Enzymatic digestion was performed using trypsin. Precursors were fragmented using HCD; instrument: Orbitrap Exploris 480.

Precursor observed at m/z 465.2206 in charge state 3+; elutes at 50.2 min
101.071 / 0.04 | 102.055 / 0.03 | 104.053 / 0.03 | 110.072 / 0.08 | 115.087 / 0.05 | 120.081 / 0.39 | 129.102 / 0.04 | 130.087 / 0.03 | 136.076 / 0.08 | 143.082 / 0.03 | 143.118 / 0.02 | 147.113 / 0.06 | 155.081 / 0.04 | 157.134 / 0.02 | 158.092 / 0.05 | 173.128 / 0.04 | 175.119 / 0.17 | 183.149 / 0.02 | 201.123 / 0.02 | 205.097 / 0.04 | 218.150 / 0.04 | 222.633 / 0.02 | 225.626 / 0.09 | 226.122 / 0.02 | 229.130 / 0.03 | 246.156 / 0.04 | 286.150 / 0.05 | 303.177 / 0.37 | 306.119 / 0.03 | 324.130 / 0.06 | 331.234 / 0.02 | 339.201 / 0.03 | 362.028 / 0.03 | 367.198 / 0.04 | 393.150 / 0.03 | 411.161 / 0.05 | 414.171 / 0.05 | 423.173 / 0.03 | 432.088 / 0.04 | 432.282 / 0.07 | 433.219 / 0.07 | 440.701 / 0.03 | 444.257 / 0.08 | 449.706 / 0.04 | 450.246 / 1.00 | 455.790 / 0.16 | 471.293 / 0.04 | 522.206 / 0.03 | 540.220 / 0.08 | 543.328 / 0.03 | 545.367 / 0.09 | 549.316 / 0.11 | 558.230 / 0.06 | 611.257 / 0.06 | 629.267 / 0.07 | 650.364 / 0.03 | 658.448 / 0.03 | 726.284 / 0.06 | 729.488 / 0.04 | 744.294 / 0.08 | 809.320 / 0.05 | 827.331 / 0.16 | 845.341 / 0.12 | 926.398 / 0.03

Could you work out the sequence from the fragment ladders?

Since the precursor at m/z 465.2206 has charge 3+, its neutral mass is 1392.640 Da.

y ladder from the C-terminus, baseline water + proton = 19.018:
y1 175.119: +156.101 = R
y2 246.156: +71.037 = A
y3 303.177: +57.021 = G
y4 450.246: +147.069 = F
y5 549.316: +99.070 = V
y6 650.364: +101.048 = T
Gap from the last y ion to MH+: 743.28 = a gap, left open

The b series is read from the N-terminus and starts from a proton (1.007):
b ion 324.130: +323.123 = a gap that fits H + W (order open)
b ion 411.161: +87.031 = S
b ion 558.230: +147.069 = F
b ion 629.267: +71.037 = A
b ion 744.294: +115.027 = D
b ion 845.341: +101.047 = T

That gives [gap 323.123]SFADTVFGAR; these steps do not settle the rest.

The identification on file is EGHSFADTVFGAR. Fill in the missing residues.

EGH accounts for the 323.123 gap (calc. 323.123).
Peptide mass: 1392.642 Da (calculated).

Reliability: 99%
Ion assignments: 102.055 [a1] | 110.072 [immonium H] | 120.081 [immonium F] | 158.092 [y1-NH3] | 173.128 [internal TV-CO] | 175.119 [y1] | 201.123 [internal TV] | 205.097 [internal FG] | 225.626 [y4 2+] | 229.130 [y2-NH3] | 246.156 [y2] | 286.150 [y3-NH3] | 303.177 [y3] | 306.119 [b3-H2O] | 324.130 [b3] | 393.150 [b4-H2O] | 411.161 [b4] | 414.171 [b8-H2O 2+] | 423.173 [b8 2+] | 433.219 [y4-NH3] | 450.246 [y4] | 540.220 [b5-H2O] | 549.316 [y5] | 558.230 [b5] | 611.257 [b6-H2O] | 629.267 [b6] | 650.364 [y6] | 726.284 [b7-H2O] | 744.294 [b7] | 827.331 [b8-H2O] | 845.341 [b8] | 926.398 [b9-H2O]